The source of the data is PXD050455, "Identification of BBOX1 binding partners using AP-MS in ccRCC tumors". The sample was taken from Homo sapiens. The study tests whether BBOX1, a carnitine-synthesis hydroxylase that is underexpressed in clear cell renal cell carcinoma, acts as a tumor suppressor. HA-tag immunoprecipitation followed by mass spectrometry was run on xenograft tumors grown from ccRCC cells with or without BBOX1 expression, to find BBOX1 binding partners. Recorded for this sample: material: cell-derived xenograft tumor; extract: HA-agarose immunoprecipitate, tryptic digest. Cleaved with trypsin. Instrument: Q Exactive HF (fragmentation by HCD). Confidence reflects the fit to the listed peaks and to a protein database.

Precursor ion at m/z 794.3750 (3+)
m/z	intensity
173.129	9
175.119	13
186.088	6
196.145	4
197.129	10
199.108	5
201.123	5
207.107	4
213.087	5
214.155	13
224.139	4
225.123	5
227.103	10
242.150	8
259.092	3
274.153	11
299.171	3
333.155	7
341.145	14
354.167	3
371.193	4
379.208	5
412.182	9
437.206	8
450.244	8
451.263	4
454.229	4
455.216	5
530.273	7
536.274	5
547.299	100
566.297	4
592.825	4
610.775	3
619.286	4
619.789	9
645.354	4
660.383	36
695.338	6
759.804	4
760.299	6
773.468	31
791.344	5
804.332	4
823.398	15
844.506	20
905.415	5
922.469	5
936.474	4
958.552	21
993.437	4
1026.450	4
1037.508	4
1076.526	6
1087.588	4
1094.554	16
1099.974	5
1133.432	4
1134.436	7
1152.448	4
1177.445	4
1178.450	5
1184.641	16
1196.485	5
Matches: not identified
Measured neutral mass: 2380.103 Da